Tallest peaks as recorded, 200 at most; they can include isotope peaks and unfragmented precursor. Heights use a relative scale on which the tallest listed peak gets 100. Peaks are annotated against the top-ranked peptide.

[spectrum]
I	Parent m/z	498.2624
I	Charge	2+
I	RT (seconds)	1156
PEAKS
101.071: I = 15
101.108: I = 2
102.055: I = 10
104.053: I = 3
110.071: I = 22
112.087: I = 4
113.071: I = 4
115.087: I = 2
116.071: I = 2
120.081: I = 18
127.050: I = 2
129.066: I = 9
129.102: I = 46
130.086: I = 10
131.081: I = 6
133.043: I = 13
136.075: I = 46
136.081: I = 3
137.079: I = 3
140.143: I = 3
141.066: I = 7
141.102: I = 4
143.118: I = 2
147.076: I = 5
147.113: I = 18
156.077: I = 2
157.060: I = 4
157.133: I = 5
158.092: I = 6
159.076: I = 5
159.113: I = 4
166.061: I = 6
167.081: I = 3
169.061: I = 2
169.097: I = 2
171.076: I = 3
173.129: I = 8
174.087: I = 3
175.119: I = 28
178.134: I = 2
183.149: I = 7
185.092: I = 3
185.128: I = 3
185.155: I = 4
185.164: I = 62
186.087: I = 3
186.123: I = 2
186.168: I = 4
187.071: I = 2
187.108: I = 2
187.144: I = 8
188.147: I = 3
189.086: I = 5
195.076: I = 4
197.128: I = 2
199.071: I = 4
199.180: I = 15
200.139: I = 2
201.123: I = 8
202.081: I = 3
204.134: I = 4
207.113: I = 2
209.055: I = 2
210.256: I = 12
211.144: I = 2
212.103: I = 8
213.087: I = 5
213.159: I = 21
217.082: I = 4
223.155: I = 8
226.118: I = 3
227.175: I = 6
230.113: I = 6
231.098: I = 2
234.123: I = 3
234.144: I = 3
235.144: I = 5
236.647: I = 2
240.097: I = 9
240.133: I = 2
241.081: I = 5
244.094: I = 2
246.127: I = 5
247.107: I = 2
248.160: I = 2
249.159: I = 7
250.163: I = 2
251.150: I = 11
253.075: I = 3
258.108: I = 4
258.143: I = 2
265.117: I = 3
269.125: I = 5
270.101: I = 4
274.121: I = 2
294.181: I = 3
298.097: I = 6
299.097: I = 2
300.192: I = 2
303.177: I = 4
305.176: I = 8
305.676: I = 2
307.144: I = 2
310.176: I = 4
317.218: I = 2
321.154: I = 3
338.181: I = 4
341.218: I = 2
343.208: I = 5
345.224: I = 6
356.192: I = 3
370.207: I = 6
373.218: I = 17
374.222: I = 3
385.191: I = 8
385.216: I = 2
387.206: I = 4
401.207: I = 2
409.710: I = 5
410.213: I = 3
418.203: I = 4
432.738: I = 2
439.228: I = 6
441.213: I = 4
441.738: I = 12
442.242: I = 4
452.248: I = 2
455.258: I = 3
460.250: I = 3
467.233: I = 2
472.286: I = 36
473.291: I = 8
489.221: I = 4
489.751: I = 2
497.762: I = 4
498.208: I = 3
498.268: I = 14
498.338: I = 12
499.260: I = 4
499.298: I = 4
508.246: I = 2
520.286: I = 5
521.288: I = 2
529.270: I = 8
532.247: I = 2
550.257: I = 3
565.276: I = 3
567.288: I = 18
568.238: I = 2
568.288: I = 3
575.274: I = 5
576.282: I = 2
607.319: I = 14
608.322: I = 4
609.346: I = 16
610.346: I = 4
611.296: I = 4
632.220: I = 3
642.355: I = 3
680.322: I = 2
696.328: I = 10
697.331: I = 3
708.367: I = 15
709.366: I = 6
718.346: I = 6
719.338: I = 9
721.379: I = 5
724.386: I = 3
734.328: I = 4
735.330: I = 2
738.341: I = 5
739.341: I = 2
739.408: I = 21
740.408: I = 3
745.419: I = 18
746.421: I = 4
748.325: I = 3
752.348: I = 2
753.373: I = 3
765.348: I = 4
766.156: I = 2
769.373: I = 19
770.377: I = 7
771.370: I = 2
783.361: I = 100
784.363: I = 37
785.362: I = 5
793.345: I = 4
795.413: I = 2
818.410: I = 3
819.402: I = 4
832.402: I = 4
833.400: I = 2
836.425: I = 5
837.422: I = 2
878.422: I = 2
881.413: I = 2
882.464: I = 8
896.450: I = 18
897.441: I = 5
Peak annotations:
ion	m/z
y1	175.119
y2	338.181
y3	439.228
y4	567.288
y5	696.328
y6	783.361
y7	896.450
b2	213.159
b3	300.192
y1-NH3	158.092
y2-NH3	321.154
y4-NH3	550.257
y6-H2O	765.348
a2	185.164
parent-NH3^2	489.751
immonium Q	101.071
immonium E	102.055
immonium R-NH3	112.087
immonium Y	136.075
immonium Y 13C	137.079
a2 13C	186.168
y4 13C	568.288
y5 13C	697.331
y6 13C	784.363
y6 13C2	785.362
Best match: VLSEQTYR, 0.99
Mods: none; Chemical formula: C43H70N12O15; Calculated monoisotopic mass: 994.5084 Da; Backbone bonds with an ion: 7 of 7; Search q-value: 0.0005; Protein match: Protein VAC14 homolog (LOC116303981, A0A6P8ITH0); Protein positions: 666-673; Neutral mass: 994.510 Da; Order not shown by the fragments: none
Looks chimeric with: GTQTSFPTR (2+), giving b2 159.076, y3 373.218, y4 520.286, y5 607.319, y6 708.367, b7 719.338, y7 836.425

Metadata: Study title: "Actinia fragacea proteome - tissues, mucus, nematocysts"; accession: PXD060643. The sample was prepared from Actinia fragacea. Recorded for this sample: material: nematocysts; extract: SDT buffer protein extract, trypsin digest. Protein digestion was performed with trypsin. Run on Q Exactive HF.